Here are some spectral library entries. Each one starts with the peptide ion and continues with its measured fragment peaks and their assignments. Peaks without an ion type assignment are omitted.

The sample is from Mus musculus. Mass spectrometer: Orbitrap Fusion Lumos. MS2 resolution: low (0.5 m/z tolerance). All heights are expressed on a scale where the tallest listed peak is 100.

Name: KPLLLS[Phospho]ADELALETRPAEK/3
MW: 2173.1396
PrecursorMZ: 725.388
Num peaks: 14
129.13 100 y1-H2O
147.12 82 y1
226.19 33 b2
339.27 62 b3
444.25 33 y4
452.35 40 b4
600.33 42 y5
701.45 59 y6
830.46 99 y7
831.46 54 y7+i
943.52 94 y8
944.63 51 y8+i
1014.60 65 y9 or b18²⁺
1047.55 36 b9
P(correct): 0.99